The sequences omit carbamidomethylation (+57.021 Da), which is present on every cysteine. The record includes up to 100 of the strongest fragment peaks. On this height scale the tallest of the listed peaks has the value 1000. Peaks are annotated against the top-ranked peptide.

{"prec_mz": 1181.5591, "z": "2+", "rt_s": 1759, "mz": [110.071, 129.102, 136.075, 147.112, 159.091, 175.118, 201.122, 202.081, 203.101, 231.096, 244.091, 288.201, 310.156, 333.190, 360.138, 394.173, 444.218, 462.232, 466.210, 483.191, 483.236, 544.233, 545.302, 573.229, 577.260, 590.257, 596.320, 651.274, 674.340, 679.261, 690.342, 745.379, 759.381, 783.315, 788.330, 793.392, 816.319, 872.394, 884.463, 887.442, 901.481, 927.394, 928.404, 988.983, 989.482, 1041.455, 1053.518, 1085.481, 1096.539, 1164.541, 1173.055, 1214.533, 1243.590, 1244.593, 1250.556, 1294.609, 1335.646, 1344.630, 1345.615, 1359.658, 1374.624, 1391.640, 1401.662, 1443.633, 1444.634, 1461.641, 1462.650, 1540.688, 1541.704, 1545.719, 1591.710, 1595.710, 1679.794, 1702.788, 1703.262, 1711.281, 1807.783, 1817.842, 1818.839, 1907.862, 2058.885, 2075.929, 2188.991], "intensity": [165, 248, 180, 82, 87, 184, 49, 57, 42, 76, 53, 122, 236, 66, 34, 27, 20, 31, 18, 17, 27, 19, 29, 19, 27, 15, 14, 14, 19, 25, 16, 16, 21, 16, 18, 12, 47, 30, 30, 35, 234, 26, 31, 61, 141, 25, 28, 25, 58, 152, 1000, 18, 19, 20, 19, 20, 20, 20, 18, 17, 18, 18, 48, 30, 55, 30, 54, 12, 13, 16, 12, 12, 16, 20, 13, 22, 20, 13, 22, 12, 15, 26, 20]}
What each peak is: 175.12 is y1 +R | 288.20 is y2 +I | 545.30 is y4 +QE | 674.34 is y5 +E | 901.48 is y7 +AR | 988.98 is y15^2 | 1053.52 is y16^2 +E | 590.26 is b5 | 1461.64 is b11 | 1817.84 is b14 +ARE | 884.46 is y7-NH3 | 1096.54 is y9-NH3 | 1243.59 is y10-NH3 | 1344.63 is y11-NH3 | 1401.66 is y12-NH3 | 573.23 is b5-NH3 | 927.39 is b6-NH3 | 1085.48 is b8-NH3 | 1443.63 is b11-H2O | 1444.63 is b11-NH3 | 1173.06 is p-NH3^2 | 928.40 is b6-NH3+i | 989.48 is y15^2+i | 1244.59 is y10-NH3+i | 1818.84 is b14+i
Putative IDs:
  QQEGFK(bio)GTFPDAREQEIR (40%)
  something unlisted (60%)

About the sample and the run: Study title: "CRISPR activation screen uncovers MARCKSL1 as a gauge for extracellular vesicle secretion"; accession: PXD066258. Taxonomy: Homo sapiens. Enzyme: trypsin. Fragmentation | HCD.